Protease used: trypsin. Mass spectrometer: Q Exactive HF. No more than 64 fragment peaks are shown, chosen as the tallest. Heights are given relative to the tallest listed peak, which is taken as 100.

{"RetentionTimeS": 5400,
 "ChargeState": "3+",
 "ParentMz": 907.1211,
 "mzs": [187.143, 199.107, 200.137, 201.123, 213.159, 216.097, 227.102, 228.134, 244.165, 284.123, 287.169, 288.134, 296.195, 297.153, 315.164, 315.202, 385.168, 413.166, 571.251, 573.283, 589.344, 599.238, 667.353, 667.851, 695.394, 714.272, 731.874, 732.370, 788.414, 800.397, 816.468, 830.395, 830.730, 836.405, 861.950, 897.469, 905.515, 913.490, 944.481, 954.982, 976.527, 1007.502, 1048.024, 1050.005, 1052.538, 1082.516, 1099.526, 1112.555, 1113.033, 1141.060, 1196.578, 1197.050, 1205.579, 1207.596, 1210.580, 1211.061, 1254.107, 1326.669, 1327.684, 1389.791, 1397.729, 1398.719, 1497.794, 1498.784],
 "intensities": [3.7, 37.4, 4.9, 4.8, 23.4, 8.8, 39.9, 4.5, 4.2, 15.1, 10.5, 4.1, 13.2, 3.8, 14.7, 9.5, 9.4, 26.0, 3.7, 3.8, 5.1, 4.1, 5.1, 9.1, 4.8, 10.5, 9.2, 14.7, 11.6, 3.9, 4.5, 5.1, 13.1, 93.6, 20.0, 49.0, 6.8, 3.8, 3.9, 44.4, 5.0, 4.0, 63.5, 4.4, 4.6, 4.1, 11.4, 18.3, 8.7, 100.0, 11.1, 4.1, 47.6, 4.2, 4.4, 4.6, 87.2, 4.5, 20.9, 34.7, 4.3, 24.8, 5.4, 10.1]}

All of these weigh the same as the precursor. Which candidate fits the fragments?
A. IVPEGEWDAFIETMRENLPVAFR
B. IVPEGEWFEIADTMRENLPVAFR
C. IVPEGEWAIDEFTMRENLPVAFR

Answer: A
Matching b and y ions: 14 for A, 10 for B and 10 for C.

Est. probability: 0.99
Fragment ions: 199.107 int(PE-CO) | 200.137 int(NL-CO) | 213.159 b2 | 227.102 int(PE) | 228.134 int(NL) | 284.123 int(PEG) | 413.166 int(PEGE) | 589.344 y5 | 667.353 y11++ | 714.272 int(PEGEWD) | 731.874 y12++ | 732.370 y12++ iso1 | 788.414 y13++ | 816.468 y7 | 836.405 y21+++ | 861.950 y14++ | 897.469 y15++ | 954.982 y16++ | 1048.024 y17++ | 1112.555 y18++ | 1141.060 y19++ | 1196.578 y20-H2O++ | 1197.050 y20-NH3++ | 1205.579 y20++ | 1254.107 y21++